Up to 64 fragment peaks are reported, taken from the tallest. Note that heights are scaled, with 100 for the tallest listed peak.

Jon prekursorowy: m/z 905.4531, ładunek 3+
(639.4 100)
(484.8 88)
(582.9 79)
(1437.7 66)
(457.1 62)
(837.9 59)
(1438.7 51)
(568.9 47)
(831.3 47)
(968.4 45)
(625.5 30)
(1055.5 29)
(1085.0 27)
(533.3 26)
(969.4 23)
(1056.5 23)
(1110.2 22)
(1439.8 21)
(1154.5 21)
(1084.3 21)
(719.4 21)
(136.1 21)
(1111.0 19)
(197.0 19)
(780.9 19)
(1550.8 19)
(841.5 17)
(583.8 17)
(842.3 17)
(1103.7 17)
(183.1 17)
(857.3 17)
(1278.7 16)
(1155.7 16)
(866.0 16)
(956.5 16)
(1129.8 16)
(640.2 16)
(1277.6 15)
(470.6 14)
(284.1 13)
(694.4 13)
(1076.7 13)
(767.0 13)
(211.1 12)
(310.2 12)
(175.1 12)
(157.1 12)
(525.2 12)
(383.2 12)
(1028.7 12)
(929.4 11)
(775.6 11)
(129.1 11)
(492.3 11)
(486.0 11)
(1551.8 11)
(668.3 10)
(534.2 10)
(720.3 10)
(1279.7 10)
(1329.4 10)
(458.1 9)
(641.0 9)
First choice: RQGDPNYHPVLPWVVDFTTPYGR
Certainty: confident, 99%
Chemical formula: C126H180N34O34
Monoisotopic mass: 2713.3401 Da
Error: -1.0 ppm
Explained intensity: 63%
Backbone bonds with an ion: 14 of 22
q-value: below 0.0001
Protein: WD repeat-containing protein 81 (Wdr81, Q5ND34)
Location: 371-393
Species: Mus musculus
Measured neutral mass: 2713.337 Da
Stretches of unproven order: R1-D4, P5-N6, P12-W13, P20-G22
Peak annotations: 175.1: y1 | 492.3: y4 | 694.4: y6 | 841.5: y7 | 956.5: y8 | 1055.5: y9 | 1154.5: y10 | 1437.7: y12 | 719.4: y12 2+ | 1550.8: y13 | 1129.8: y19 2+ | 457.1: b4 | 668.3: b6 | 831.3: b7 | 968.4: b8 | 484.8: b8 2+ | 533.3: b9 2+ | 582.9: b10 2+ | 1277.6: b11 | 639.4: b11 2+ | 780.9: b13 2+ | 625.5: b16 3+ | 157.1: y1-H2O | 767.0: y13-H2O 2+ | 129.1: a1 | 136.1: imm. Y | 458.1: b4 M+1 | 969.4: b8 M+1 | 1056.5: y9 M+1 | 1155.7: y10 M+1 | 1438.7: y12 M+1 | 1551.8: y13 M+1

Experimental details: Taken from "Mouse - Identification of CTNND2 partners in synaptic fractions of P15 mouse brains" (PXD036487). Organism of origin: Mus musculus. Digest: trypsin. MS2 spectra: HCD, acquired on Orbitrap Fusion. Fragment m/z values are accurate only to about 0.5.